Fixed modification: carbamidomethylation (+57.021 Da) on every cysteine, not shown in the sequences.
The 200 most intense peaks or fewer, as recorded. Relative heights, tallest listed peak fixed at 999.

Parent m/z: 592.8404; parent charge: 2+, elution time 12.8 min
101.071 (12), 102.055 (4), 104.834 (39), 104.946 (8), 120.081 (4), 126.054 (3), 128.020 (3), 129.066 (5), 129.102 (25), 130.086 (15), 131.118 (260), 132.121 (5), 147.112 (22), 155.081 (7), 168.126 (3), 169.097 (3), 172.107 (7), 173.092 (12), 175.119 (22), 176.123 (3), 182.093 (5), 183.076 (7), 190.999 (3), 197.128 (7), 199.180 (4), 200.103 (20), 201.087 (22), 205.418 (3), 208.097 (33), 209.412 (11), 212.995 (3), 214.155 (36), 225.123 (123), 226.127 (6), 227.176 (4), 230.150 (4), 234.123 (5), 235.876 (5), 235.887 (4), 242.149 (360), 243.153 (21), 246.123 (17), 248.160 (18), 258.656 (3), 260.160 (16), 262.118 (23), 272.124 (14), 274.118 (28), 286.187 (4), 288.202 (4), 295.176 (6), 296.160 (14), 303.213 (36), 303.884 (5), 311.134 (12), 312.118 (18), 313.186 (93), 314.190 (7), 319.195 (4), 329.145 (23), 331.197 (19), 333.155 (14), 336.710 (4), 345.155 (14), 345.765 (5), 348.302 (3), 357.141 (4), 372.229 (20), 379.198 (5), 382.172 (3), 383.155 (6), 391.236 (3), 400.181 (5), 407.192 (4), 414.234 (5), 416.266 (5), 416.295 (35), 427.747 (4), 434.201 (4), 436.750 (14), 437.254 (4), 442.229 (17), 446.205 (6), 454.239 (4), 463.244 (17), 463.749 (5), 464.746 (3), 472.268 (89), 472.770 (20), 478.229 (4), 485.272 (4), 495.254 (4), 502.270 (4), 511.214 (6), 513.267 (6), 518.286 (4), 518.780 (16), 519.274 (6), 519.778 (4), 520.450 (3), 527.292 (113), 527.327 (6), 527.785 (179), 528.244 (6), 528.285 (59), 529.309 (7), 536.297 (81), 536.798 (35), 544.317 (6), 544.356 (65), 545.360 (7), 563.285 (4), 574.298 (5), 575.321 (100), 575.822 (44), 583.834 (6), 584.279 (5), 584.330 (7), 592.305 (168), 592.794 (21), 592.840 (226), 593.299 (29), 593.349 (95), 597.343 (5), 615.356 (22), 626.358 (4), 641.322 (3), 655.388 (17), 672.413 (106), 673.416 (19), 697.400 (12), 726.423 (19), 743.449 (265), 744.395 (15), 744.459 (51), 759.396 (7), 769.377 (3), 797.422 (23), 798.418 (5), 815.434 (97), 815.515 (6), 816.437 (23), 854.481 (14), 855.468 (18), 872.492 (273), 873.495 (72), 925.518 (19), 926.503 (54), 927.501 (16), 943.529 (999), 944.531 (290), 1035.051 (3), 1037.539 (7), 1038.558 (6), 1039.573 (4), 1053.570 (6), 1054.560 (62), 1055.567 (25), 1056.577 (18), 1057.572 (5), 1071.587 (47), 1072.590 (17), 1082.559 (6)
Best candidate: LQAEAQQLRK
ID confidence: 99%
Mods: none
Calculated mass: 1183.6673 Da
Organism: Homo sapiens
Neutral mass: 1183.666 Da
Stretches of unproven order: none
Fragment annotation:
| m/z | ion |
|---|---|
| 943.529 | y8 |
| 242.149 | b2 |
| 944.531 | y8 13C |
| 872.492 | y7 |
| 743.449 | y6 |
| 592.840 | precursor^2 |
| 527.785 | y9-NH3^2 |
| 225.123 | b2-NH3 |
| 527.292 | y9-H2O^2 |
| 672.413 | y5 |
| 313.186 | b3 |
| 472.268 | y8^2 |
| 536.297 | y9^2 |
| 873.495 | y7 13C |
| 544.356 | y4 |
| 1054.560 | y9-NH3 |
| 528.285 | y9-NH3^2 13C |
| 926.503 | y8-NH3 |
| 744.459 | y6 13C |
| 1071.587 | y9 |
| 214.155 | a2 |
| 303.213 | y2 |
| 536.798 | y9^2 13C |
| 416.295 | y3 |
| 1055.567 | y9-NH3 13C |
| 129.102 | y1-H2O |
| 329.145 | internal QAE |
| 147.112 | y1 |
| 201.087 | internal AE |
| 243.153 | b2 13C |
| 200.103 | internal QA |
| 372.229 | y6^2 |
| 472.770 | y8^2 13C |
| 726.423 | y6-NH3 |
| 673.416 | y5 13C |
| 925.518 | y8-H2O |
| 1056.577 | y9-NH3 13C2 |
| 855.468 | y7-NH3 |
| 442.229 | b4 |
| 1072.590 | y9 13C |
| 655.388 | y5-NH3 |
| 927.501 | y8-NH3 13C |
| 130.086 | y1-NH3 |
| 296.160 | b3-NH3 |
| 436.750 | y7^2 |
| 854.481 | y7-H2O |
| 272.124 | internal AEA |
| 173.092 | internal AE-CO |
| 101.071 | Imm-Q |
| 311.134 | internal QAE-H2O |
| 183.076 | internal AE-H2O |
| 584.330 | precursor-NH3^2 |
| 172.107 | internal QA-CO |
| 314.190 | b3 13C |
| 545.360 | y4 13C |
| 1038.558 | b9 |
| 226.127 | b2-NH3 13C |
| 513.267 | b5 |
| 583.834 | precursor-H2O^2 |
| 527.327 | y4-NH3 |
| 295.176 | b3-H2O |
| 1053.570 | y9-H2O |
| 1057.572 | y9-NH3 13C3 |
| 400.181 | internal QAEA |
| 414.234 | a4 |
| 427.747 | y7-H2O^2 |
| 495.254 | b5-H2O |
| 336.710 | y5^2 |
| 286.187 | y2-NH3 |
| 102.055 | Imm-E |
| 437.254 | y7^2 13C |
| 485.272 | a5 |
| 769.377 | b7 |
| 641.322 | b6 |

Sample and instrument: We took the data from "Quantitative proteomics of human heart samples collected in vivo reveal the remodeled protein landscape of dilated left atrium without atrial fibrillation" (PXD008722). Taxonomy: Homo sapiens. Sample details: material: right atrium biopsy; clinical group: mitral valve regurgitation; fraction: 12. Proteolytic enzyme: trypsin. How were the spectra acquired? On Q Exactive, using HCD.